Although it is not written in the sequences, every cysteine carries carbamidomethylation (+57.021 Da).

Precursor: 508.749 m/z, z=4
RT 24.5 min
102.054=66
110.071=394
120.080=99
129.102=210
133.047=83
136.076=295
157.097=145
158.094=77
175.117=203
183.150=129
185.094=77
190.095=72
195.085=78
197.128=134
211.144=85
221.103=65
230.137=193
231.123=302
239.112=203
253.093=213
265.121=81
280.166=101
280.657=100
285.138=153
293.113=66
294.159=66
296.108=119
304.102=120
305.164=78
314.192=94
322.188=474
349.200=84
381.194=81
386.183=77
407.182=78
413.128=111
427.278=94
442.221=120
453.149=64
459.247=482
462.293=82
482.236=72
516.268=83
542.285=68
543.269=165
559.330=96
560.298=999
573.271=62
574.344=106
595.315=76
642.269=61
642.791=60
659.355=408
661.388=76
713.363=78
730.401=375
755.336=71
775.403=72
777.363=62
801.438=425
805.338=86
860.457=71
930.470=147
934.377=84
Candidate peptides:
1. SPLTKHDCYEAAVTHFR [firm]
Modifications: only the fixed ones; Molecular formula: C89H134N26O27S; Calculated mass: 2030.9632 Da; Explained intensity: 66%; Cleavages seen: 9 of 16; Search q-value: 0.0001; Protein match: Legumain (LGMN, G1SPJ6); Residues: 373-389; Observed mass: 2030.967 Da; Order not shown by the fragments: S1-P2, L3-Y9
Ion assignments: 102.054 [imm E]; 110.071 [imm H]; 120.080 [imm F]; 136.076 [imm Y]; 157.097 [a2]; 158.094 [y1-NH3]; 175.117 [y1]; 183.150 [int PL-CO]; 185.094 [b2]; 211.144 [int PL]; 253.093 [int HD]; 265.121 [int YE-CO]; 280.166 [b3-H2O]; 285.138 [int HF]; 293.113 [int YE]; 305.164 [y2-NH3]; 322.188 [y2]; 381.194 [b7-H2O++]; 386.183 [int THF]; 413.128 [int HDC]; 442.221 [y3-NH3]; 459.247 [y3]; 482.236 [int TKHD]; 542.285 [y4-H2O]; 543.269 [y4-NH3]; 560.298 [y4]; 642.791 [b11-H2O++]; 659.355 [y5]; 713.363 [y6-NH3]; 730.401 [y6]; 801.438 [y7]; 930.470 [y8]

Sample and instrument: Source species: Oryctolagus cuniculus. The sample: strain: paternal line R; material: seminal plasma; extract: 1D SDS-PAGE gel slices, in-gel trypsin digest. The protease here was trypsin. The instrument in this experiment was TripleTOF 5600.